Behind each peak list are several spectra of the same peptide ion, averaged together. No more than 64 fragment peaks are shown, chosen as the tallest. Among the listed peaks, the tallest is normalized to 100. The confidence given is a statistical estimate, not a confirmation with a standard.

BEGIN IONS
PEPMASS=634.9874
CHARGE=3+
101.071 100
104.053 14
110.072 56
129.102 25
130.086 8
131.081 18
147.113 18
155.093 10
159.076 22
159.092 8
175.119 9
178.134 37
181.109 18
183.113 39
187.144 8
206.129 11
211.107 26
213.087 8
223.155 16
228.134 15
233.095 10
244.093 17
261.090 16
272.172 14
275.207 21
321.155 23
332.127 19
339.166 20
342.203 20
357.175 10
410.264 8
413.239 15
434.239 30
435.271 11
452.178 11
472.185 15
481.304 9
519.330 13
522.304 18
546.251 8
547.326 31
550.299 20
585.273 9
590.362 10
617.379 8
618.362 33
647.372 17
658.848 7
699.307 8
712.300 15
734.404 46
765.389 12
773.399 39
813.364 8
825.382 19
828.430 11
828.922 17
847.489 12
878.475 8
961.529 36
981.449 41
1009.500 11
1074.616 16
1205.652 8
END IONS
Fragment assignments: [(147.11, "y1+"), (275.21, "y2+"), (647.37, "y6+"), (734.40, "y7+"), (847.49, "y8+"), (961.53, "y9+"), (1074.62, "y10+"), (1205.65, "y11+"), (357.18, "b3+"), (129.10, "y1-H2O+"), (130.09, "y1-NH3+"), (658.85, "y12-H2O++"), (828.92, "y15-H2O++"), (211.11, "b2-H2O+"), (339.17, "b3-H2O+"), (101.07, "imm(Q)"), (104.05, "imm(M)")]
Proposed peptide: EVQPDQ[Deamidated]MINISGSLDKK
Estimated probability: 55%
Alternatives: EVQ[Deamidated]PDQMINISGSLDKK - 35%; EVQPDQMIN[Deamidated]ISGSLDKK - 5%
These differ only in where the modification sits.
Protein match: Uncharacterized protein YdeI (ydeI, P31130)

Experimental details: Species of origin: Escherichia coli. Fragmented using HCD.